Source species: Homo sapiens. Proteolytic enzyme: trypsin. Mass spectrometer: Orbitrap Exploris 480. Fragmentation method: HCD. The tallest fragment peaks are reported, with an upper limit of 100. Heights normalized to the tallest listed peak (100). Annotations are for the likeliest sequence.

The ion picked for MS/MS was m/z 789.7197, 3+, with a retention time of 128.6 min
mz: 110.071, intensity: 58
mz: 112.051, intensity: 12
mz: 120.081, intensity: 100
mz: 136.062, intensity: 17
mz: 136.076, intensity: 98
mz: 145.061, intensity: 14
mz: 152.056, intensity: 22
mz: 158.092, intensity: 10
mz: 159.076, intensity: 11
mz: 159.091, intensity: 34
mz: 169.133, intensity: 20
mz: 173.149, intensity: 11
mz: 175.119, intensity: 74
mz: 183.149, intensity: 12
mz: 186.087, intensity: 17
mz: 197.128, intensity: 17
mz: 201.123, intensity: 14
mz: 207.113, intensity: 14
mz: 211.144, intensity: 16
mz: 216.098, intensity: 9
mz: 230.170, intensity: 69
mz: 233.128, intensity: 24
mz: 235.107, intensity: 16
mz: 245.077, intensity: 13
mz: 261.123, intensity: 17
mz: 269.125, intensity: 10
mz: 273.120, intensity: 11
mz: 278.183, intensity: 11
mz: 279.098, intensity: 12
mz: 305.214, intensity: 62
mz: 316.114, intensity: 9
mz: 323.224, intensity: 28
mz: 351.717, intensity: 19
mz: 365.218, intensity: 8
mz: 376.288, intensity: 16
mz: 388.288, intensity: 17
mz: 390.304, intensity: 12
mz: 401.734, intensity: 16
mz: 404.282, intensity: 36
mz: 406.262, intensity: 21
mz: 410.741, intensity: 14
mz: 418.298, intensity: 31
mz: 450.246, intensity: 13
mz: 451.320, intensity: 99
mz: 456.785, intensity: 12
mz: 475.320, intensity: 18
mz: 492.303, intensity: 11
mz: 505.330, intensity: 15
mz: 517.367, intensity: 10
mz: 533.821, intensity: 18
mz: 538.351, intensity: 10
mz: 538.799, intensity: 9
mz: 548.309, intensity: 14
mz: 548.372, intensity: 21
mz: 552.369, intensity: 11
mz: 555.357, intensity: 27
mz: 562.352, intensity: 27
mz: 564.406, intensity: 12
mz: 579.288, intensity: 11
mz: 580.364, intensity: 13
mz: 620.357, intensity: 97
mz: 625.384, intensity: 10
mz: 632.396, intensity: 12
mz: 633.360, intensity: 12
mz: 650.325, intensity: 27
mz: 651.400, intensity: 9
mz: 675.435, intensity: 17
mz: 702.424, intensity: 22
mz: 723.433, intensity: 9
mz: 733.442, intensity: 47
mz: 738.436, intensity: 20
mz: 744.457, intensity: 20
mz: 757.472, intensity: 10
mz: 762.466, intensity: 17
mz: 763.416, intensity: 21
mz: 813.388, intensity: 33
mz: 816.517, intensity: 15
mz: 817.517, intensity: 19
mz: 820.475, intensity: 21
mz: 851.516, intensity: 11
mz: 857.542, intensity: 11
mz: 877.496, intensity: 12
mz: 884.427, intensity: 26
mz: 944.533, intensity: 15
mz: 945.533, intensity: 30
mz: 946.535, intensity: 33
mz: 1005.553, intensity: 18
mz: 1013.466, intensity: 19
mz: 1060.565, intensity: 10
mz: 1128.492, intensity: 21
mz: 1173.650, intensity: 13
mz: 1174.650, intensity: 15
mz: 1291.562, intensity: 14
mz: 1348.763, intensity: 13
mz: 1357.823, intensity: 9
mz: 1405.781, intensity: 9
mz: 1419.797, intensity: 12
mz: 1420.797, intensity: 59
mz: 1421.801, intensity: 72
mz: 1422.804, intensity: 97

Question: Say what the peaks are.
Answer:
mz,ion
120.081,imm. F
136.076,imm. Y
158.092,y1-NH3+
175.119,y1+
273.120,int(SGQ)
305.214,cleaved tag
316.114,int(DEA)
406.262,b1+
450.246,y3+
505.330,b2+
579.288,y4+
620.357,b3+
650.325,y5+
733.442,b4+
813.388,y6+
820.475,b5+
877.496,b6+
884.427,y7+
1005.553,b7+
1013.466,y8+
1128.492,y9+
1291.562,y10+

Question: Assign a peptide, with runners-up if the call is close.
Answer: [TMTpro]-TVDLSGQAYDEAYAEFQR [almost certain, 99%]

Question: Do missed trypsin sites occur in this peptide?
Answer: No.

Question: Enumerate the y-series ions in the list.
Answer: y1, y3, y4, y5, y6, y7, y8, y9 and y10.